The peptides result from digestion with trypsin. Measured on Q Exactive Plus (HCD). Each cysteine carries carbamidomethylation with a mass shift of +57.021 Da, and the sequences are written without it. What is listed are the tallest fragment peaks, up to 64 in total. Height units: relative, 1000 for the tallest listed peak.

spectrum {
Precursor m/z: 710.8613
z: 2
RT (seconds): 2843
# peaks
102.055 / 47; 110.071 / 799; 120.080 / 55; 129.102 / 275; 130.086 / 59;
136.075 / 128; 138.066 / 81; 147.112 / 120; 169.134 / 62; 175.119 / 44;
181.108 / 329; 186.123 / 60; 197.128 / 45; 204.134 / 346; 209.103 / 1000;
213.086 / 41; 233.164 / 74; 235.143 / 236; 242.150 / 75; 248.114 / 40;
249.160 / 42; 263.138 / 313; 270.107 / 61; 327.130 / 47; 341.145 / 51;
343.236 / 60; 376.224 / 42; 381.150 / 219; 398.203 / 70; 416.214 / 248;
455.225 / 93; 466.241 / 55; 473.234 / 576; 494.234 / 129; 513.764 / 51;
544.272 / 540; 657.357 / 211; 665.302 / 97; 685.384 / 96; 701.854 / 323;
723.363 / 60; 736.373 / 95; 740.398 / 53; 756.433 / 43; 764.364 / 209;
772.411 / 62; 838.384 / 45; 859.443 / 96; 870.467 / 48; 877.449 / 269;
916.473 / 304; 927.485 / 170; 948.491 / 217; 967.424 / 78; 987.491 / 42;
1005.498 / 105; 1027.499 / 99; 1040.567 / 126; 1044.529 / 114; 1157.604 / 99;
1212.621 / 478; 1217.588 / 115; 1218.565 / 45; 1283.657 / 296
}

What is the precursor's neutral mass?
1419.708 Da; that is (m/z − 1.00728) times 2.

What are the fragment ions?
y1 +K at 147.112, y2 +G at 204.134, y4 +PD at 416.214, y5 +G at 473.234, y6 +A at 544.272, y7 +I at 657.357, y8 +V at 756.433, y9 +N at 870.467, y10 +G at 927.485, y11 +L at 1040.567, y13 +GD at 1212.621, y14 +A at 1283.657, b2 +HA at 209.103, b4 +GD at 381.150, b5 +L at 494.234, b7 +GN at 665.302, b8 +V at 764.364, b9 +I at 877.449, b10 +A at 948.491, b11 +G at 1005.498, b13 +PD at 1217.588, y1-H2O at 129.102, y1-NH3 at 130.086, y2-H2O at 186.123, y4-H2O at 398.203, y5-H2O at 455.225, b3-H2O at 248.114, b9-H2O at 859.443, b11-H2O at 987.491, a2 at 181.108, a5 at 466.241, a8 at 736.373, precursor-H2O++ at 701.854, internal-PD at 213.086, internal-IAG at 242.150, internal-GPD at 270.107, internal-GPDG at 327.130, internal-AGPD at 341.145, immonium H at 110.071

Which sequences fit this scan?
* HAGDLGNVIAGPDGK [confident, 99%]

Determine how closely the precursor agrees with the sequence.
Computed m/z 710.8626, giving -1.8 ppm error.